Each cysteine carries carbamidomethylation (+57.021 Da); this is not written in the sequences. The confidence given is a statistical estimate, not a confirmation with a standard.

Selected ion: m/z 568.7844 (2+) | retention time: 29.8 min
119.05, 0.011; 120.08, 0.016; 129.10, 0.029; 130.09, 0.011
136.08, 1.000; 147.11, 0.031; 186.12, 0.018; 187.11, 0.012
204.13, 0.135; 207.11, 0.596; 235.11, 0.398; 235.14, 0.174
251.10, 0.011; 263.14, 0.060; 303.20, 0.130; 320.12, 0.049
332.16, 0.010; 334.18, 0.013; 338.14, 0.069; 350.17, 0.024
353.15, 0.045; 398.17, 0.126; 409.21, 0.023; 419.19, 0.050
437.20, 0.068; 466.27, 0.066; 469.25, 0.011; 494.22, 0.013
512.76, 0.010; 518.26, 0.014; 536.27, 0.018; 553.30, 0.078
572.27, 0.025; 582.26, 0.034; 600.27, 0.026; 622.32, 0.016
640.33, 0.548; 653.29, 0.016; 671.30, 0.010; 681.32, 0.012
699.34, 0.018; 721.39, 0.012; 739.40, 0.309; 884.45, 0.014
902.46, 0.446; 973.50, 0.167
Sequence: YAYVSSYVGK (confidence 0.99)
Explained intensity: 94%
Bonds covered: 9 of 9
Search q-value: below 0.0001
Observed mass: 1135.554 Da
Stretches of unproven order: none
Peak assignments: 129.10 -> y1-H2O; 130.09 -> y1-NH3; 136.08 -> imm Y; 147.11 -> y1; 186.12 -> y2-H2O; 187.11 -> y2-NH3; 204.13 -> y2; 207.11 -> a2; 235.11 -> b2; 235.14 -> internal-YV-CO; 251.10 -> internal-SY; 263.14 -> internal-YV; 303.20 -> y3; 320.12 -> internal-SSY-H2O; 332.16 -> internal-YVS-H2O; 334.18 -> internal-AYV; 338.14 -> internal-SSY; 350.17 -> internal-YVS; 398.17 -> b3; 437.20 -> internal-YVSS; 466.27 -> y4; 536.27 -> y5-NH3; 553.30 -> y5; 622.32 -> y6-H2O; 640.33 -> y6; 653.29 -> b6-H2O; 671.30 -> b6; 721.39 -> y7-H2O; 739.40 -> y7; 884.45 -> y8-H2O; 902.46 -> y8; 973.50 -> y9

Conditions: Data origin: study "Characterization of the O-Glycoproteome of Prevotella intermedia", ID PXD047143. The analysed material came from Prevotella intermedia ATCC 25611 = DSM 20706. The sample: strain: ATCC 25611. Digestion was done with trypsin. MS used: Orbitrap Fusion Lumos.